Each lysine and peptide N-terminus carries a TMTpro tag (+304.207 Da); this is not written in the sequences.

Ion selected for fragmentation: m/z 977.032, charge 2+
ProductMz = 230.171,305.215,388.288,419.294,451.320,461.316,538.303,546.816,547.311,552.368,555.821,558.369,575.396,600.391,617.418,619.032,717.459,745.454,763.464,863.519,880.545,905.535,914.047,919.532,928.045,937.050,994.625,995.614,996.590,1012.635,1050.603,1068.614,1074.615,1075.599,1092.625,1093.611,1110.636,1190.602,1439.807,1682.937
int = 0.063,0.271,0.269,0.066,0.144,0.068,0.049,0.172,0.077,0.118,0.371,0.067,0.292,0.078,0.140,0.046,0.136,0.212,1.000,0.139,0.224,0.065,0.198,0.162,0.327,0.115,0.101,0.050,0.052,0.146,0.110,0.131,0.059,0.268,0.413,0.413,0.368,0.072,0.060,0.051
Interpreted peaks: 451.32 is y1, 552.37 is y2, 763.46 is y4, 461.32 is b1, 617.42 is b2, 1190.60 is b7, 745.45 is y4-H2O, 600.39 is b2-NH3, 880.55 is b5-H3PO4, 1092.63 is b7-H3PO4, 546.82 is b7-H3PO4²⁺, 928.05 is p-H3PO4²⁺, 305.22 is cleaved tag
Proposed peptide: RRPPS[Phospho]PDPNTK
ID confidence: 0.98
PTMs: phosphorylation on S5
Calculated mass: 1952.0490 Da
Intensity explained: 45%
Bond coverage: 5 of 10
Taxon: Mus musculus
Order not shown by the fragments: P3-D7, P8-N9

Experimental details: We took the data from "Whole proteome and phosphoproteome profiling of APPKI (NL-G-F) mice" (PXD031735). Sample organism: Mus musculus. The sample: material: brain. Digest: trypsin. The spectra come from Q Exactive HF, and fragmentation was by HCD.